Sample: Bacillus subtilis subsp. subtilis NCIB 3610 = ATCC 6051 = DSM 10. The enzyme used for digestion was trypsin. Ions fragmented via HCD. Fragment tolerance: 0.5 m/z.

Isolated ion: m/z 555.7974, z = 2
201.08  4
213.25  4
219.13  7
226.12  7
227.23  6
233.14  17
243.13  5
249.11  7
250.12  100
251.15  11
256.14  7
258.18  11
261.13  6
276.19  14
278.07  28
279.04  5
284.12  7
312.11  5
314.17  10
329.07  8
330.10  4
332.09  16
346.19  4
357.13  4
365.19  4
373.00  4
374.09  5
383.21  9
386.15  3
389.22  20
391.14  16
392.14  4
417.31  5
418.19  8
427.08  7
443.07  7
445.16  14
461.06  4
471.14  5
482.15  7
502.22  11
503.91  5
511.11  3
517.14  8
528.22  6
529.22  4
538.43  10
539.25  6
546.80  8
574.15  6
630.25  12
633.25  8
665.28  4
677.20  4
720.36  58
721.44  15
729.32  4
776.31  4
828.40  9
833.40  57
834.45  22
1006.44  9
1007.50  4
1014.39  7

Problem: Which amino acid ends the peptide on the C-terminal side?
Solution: Lysine, symbol K.

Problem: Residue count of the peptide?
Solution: Residue count: 9.

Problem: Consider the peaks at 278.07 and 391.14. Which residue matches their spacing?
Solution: A residue mass of 113.08, that of leucine or isoleucine (L/I), matches the observed gap of 113.07.

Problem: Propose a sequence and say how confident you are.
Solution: NYISMILEK
Probability: 0.99
Runners-up: none close

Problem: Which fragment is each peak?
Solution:
250.12	a2
720.36	y6
833.40	y7
278.07	b2
834.45	y7 isotope
389.22	y3
391.14	b3
721.44	y6 isotope
276.19	y2
502.22	y4
258.18	y2-H2O
633.25	y5
546.80	prec-H2O++
261.13	b2-NH3
417.31	y7++
374.09	b3-NH3
461.06	b4-NH3
392.14	b3 isotope

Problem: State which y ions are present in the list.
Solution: y2, y3, y4, y5, y6 and y7.

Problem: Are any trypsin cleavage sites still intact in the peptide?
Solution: Count: 0.